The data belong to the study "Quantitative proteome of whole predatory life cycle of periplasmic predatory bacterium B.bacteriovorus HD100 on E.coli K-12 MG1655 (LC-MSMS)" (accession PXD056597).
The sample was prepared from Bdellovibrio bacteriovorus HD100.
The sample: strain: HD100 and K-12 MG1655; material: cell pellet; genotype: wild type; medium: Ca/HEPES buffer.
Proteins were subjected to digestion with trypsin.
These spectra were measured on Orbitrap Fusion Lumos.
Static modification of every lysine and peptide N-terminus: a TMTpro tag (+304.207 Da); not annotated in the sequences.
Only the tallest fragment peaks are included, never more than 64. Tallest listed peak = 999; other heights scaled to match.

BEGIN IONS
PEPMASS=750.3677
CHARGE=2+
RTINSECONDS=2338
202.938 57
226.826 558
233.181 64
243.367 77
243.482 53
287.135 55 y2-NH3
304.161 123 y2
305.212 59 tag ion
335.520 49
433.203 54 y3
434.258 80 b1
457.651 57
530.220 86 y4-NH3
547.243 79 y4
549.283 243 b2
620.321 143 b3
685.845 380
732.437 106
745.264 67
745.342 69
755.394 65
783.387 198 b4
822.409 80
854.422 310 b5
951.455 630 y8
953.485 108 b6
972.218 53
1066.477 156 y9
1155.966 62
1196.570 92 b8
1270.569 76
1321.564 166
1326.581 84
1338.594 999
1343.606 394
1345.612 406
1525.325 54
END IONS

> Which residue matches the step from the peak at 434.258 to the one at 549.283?
The spacing of 115.025 matches aspartate (D), whose residue mass is 115.027.

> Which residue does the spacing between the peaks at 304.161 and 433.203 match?
With a residue mass of 129.043, glutamate (E) matches the gap of 129.042.

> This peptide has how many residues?
It has 10 residues.

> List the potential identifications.
EDAYAVNERE - firm, 99%

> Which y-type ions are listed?
y2, y3, y4, y8 and y9.

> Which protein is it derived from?
Sec-independent protein translocase protein TatC (tatC, Q6MGQ9), residues 244 to 253.

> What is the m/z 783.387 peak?
Assignment for m/z 783.387: b4, i.e. the first 4 residues (EDAY), charge 1+.

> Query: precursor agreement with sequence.
The deviation from the calculated m/z of 750.3685 is -1.1 ppm.